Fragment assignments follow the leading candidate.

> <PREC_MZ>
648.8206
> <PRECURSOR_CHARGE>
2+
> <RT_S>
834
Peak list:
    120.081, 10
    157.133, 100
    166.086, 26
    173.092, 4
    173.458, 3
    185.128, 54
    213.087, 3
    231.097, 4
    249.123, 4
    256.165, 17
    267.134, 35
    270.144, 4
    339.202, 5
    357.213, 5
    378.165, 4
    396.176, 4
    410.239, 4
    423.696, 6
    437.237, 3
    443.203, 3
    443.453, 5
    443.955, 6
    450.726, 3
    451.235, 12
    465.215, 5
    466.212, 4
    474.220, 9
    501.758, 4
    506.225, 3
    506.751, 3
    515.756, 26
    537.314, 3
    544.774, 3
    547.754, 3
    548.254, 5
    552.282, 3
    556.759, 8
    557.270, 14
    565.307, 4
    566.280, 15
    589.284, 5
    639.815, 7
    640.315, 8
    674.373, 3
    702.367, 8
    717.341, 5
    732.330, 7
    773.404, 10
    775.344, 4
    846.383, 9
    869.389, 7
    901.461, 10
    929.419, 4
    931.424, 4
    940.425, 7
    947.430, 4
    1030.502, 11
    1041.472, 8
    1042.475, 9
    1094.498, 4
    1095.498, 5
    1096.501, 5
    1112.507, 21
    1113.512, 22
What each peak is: 166.086: y1 | 267.134: y2 | 396.176: y3 | 732.330: y6 | 869.389: y7 | 940.425: y8 | 1041.472: y9 | 1112.507: y10 | 556.759: y10^2 | 185.128: b2 | 256.165: b3 | 357.213: b4 | 565.307: b6 | 702.367: b7 | 773.404: b8 | 901.461: b9 | 451.235: b9^2 | 1030.502: b10 | 515.756: b10^2 | 566.280: b11^2 | 249.123: y2-H2O | 378.165: y3-H2O | 506.225: y4-H2O | 1094.498: y10-H2O | 547.754: y10-H2O^2 | 339.202: b4-H2O | 410.239: b5-H2O | 506.751: b10-H2O^2 | 557.270: b11-H2O^2 | 157.133: a2 | 537.314: a6 | 674.373: a7 | 639.815: p-H2O^2 | 173.092: int AT | 213.087: int ET-H2O | 231.097: int ET | 474.220: int HHAQ | 120.081: imm(F) | 640.315: p-H2O^2+i | 1042.475: y9+i | 1095.498: y10-H2O+i | 1096.501: y10-H2O+2i | 1113.512: y10+i
Possible peptides: {"AIATAHHAQETF": "99%"}
PTMs: none
Chemical formula: C57H85N17O18
Theoretical neutral mass: 1295.6258 Da
Precursor mass error: +0.6 ppm
Bonds covered: 10 of 11
Source protein: Anthranilate synthase component 1 (trpE, P00895)
Measured neutral mass: 1295.627 Da
Residues the ladder does not order: A1-I2

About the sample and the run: Material from Escherichia coli was analysed. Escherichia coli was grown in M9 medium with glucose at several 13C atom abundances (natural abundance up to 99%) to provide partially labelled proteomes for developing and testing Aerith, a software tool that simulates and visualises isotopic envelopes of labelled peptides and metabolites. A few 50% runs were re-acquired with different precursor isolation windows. E. coli grown in M9 with 12C/13C glucose mixes; TCA-acetone protein extraction, FASP trypsin digestion; UltiMate 3000 nanoLC with Orbitrap Fusion Tribrid, data-dependent acquisition. Conditions of this sample: material: cells; medium: M9 minimal medium with glucose; extract: TCA-acetone protein extract, FASP tryptic digest; treatment: 13C-glucose labelling; dose: 5% 13C atom abundance. Enzyme: trypsin. Instrument used: Orbitrap Fusion. Fragmentation used: HCD.